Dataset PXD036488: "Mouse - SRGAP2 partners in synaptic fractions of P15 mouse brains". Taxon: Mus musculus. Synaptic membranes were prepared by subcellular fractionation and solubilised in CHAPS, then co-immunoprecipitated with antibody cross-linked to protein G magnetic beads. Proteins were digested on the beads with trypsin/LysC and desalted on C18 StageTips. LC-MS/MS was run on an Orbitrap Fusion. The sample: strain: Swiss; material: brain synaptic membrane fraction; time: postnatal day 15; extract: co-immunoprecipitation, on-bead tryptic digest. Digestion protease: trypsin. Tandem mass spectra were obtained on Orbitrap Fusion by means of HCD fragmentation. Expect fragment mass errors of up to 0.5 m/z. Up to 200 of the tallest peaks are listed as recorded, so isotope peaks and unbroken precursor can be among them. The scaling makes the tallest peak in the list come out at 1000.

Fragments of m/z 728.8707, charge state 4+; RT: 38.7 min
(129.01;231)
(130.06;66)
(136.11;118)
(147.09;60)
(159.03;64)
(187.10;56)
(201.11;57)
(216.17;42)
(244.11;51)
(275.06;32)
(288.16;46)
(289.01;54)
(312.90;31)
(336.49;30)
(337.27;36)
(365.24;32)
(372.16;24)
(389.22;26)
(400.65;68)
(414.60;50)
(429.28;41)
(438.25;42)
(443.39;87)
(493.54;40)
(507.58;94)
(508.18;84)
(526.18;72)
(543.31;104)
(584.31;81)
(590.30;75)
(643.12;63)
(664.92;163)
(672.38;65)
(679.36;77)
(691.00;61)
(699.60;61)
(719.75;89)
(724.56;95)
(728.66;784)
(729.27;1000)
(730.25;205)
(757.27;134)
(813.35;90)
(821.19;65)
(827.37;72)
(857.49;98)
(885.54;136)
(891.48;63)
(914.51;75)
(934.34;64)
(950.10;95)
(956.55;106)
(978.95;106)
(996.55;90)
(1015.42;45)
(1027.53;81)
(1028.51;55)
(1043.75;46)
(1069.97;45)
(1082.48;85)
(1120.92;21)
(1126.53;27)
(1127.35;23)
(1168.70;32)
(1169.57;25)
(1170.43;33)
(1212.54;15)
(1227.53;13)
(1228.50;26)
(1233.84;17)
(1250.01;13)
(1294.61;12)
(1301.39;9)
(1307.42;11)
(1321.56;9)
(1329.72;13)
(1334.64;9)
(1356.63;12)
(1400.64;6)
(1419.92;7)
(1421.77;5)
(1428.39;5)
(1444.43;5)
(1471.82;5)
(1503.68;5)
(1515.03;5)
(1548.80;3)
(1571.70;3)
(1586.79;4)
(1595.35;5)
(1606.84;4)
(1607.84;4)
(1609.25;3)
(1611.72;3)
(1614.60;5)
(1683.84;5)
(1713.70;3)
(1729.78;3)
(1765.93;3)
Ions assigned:
  129.01 a1
  159.03 W immonium
  288.16 y4^2+
  289.01 b4^2+
  365.24 y6^2+
  414.60 b7^2+
  429.28 y7^2+
  443.39 b8^2+
  507.58 b9^2+
  543.31 b10^2+
  664.92 b13^2+ or y12^2+
  719.75 b15-18^2+ or y14-18^2+
  724.56 precursor-18^4+
  757.27 b16^2+ or y15^2+
  857.49 y7
  914.51 y19^2+
  934.34 b20-18^2+
  950.10 y20^2+
  956.55 y8
  978.95 b21^2+
  1027.53 y9
  1126.53 y10
  1127.35 y10 13C
  1168.70 y25^2+
  1212.54 y26^2+
  1227.53 y11
Best hit: RFWSGGHGEAGGEAGGATTVAVKPGLWTR
Confidence: high, 98%
PTMs: none; Precursor error: +2.0 ppm; Share of listed intensity explained: 31%; Bonds covered: 13 of 28; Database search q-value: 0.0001; Protein: Mitochondrial import inner membrane translocase subunit Tim29 (Timm29, Q8BGX2); Position in protein: 8-36; Organism: Mus musculus; Observed mass: 2911.454 Da